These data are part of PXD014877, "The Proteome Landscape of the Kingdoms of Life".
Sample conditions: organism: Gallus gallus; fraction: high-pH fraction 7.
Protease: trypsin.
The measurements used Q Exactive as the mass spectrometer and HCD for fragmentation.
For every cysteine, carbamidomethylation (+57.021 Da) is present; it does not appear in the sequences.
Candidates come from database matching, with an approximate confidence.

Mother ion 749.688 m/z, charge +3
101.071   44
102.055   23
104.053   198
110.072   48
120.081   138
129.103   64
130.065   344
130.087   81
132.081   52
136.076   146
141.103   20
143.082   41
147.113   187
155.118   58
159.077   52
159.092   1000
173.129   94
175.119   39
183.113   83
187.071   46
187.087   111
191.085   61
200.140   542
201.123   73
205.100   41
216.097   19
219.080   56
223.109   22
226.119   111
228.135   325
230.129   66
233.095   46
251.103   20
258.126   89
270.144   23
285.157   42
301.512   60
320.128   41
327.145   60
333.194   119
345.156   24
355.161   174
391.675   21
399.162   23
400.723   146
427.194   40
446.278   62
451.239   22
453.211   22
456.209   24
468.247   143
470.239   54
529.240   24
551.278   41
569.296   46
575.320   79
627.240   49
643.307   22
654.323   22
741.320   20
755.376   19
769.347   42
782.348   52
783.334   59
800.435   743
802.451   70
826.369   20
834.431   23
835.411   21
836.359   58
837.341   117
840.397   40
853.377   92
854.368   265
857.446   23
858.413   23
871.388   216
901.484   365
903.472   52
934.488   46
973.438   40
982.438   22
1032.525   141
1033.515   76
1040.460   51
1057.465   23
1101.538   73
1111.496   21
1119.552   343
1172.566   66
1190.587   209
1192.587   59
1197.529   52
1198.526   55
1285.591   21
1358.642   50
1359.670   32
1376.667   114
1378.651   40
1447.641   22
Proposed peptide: NLGNADNTAWASMTPQELWK - 0.99
Mods: none; Molecular formula: C98H147N27O32S; Monoisotopic mass: 2246.0426 Da; Share of listed intensity explained: 75%; Bond coverage: 13 of 19
Matched peaks: 101.07 -> Imm-Q | 102.06 -> Imm-E | 104.05 -> Imm-M | 129.10 -> y(1)-H2O | 130.09 -> y(1)-NH3 | 147.11 -> y(1) | 159.08 -> int(AS) | 159.09 -> Imm-W | 187.07 -> int(AD) | 191.09 -> int(SM-CO) | 200.14 -> a(2) | 205.10 -> int(MT-CO) | 216.10 -> int(NT) | 219.08 -> int(SM) | 226.12 -> int(PQ) | 228.14 -> b(2) | 230.13 -> int(AW-CO) | 233.10 -> int(MT) | 258.13 -> int(AW) | 285.16 -> b(3) | 320.13 -> int(SMT) | 327.15 -> int(WAS-H2O) | 333.19 -> y(2) | 345.16 -> int(WAS) | 355.16 -> int(PQE) | 400.72 -> y(6)^2 | 446.28 -> y(3) | 451.24 -> y(7)^2 | 453.21 -> b(5)-NH3 | 456.21 -> int(TPQE) | 468.25 -> int(PQEL) | 470.24 -> b(5) | 551.28 -> y(9)-H2O^2 | 575.32 -> y(4) | 654.32 -> int(PQELW) | 782.35 -> b(8)-H2O | 783.33 -> b(8)-NH3 | 800.44 -> y(6) | 853.38 -> b(9)-H2O | 854.37 -> b(9)-NH3 | 871.39 -> b(9) | 901.48 -> y(7) | 973.44 -> y(17)-NH3^2 | 1032.53 -> y(8) | 1040.46 -> b(10)-NH3 | 1057.47 -> b(10) | 1101.54 -> y(9)-H2O | 1111.50 -> b(11)-NH3 | 1119.55 -> y(9) | 1172.57 -> y(10)-H2O | 1190.59 -> y(10) | 1197.53 -> b(12)-H2O | 1198.53 -> b(12)-NH3 | 1358.64 -> y(11)-H2O | 1376.67 -> y(11) | 1447.64 -> b(14)